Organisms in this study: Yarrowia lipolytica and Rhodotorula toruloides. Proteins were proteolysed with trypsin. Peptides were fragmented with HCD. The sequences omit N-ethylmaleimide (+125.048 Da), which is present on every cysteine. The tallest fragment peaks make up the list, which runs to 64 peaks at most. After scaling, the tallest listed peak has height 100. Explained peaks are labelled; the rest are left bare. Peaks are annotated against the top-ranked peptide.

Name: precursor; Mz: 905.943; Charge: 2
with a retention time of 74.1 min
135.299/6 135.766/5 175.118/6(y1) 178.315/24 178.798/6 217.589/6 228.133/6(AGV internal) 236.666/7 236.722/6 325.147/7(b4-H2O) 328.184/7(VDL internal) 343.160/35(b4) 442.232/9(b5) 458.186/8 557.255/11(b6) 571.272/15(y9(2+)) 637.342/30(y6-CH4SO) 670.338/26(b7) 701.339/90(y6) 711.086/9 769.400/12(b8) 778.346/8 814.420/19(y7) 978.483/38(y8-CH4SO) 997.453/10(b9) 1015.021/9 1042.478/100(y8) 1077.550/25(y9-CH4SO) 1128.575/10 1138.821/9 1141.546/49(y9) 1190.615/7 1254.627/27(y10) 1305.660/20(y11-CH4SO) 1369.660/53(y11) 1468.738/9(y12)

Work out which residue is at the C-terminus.
Arginine, R.

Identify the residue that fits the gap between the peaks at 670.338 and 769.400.
The difference is 99.062, which corresponds to valine (V), residue mass 99.068.

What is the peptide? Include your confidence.
VDAGVDLVCIPAM(+15.99)NPR
Assignment confidence: confident

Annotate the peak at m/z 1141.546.
The signal at m/z 1141.546 corresponds to y9, namely the last 9 residues (VCIPAMNPR), charge 1+.

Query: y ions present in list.
y1, y6, y7, y8, y9, y10, y11 and y12.

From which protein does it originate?
Mitochondrial import receptor subunit TOM40 (Rt10032_c09g3966, A0A511KHU0, Rhodotorula toruloides), residues 273 to 288; number of other genes with the same peptide: 2.

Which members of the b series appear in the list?
b4, b5, b6, b7, b8 and b9.